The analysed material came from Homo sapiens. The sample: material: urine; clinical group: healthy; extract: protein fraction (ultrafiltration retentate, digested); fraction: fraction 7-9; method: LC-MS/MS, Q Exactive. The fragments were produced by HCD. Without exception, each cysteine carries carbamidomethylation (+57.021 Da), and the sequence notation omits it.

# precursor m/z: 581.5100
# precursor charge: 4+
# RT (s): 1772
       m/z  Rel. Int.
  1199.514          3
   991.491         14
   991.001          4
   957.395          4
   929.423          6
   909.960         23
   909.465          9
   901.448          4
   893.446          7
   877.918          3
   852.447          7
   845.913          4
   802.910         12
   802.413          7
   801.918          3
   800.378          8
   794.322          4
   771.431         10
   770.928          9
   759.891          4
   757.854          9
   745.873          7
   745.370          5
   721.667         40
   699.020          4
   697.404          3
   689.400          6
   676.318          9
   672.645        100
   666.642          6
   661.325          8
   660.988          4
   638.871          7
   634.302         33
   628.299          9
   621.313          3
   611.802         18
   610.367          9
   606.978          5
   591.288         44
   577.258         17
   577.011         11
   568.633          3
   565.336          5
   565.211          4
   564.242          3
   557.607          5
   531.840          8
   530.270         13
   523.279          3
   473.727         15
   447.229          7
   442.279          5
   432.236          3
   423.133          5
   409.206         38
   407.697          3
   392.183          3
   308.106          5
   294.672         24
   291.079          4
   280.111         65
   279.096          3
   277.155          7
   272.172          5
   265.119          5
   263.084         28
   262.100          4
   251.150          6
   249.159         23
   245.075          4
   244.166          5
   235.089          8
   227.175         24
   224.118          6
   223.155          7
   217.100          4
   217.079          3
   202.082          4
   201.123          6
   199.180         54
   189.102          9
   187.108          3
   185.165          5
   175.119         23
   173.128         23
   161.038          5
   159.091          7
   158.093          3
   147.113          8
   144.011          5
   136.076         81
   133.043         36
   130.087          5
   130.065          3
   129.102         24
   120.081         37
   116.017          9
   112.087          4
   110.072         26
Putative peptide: CFDETRYEYLEGGDRWAR - 99%
Elemental formula: C101H143N29O33S; Monoisotopic mass: 2322.0124 Da; Mass error: -0.6 ppm; Explained intensity: 56%; Bonds covered: 14 of 17; From protein: Hepatocyte growth factor activator serine protease (HGFAC, Q04756); Observed mass: 2322.011 Da
Peak assignments: 112.087 [immonium R-NH3], 120.081 [immonium F], 133.043 [a1], 136.076 [immonium Y], 158.093 [y1-NH3], 159.091 [immonium W], 175.119 [y1], 245.075 [int DE], 249.159 [int YL-CO], 277.155 [int YL], 280.111 [a2], 294.672 [y4++], 308.106 [b2], 409.206 [y7++], 423.133 [b3], 432.236 [y3], 473.727 [y8++], 530.270 [y9++], 557.607 [y13+++], 577.011 [precursor-H2O++++], 577.258 [precursor-NH3++++], 591.288 [y14+++], 611.802 [y10++], 634.302 [y15+++], 672.645 [y16+++], 676.318 [y11++], 721.667 [y17+++], 757.854 [y12++], 800.378 [y7-NH3], 877.918 [y14-NH3++], 929.423 [y8-NH3]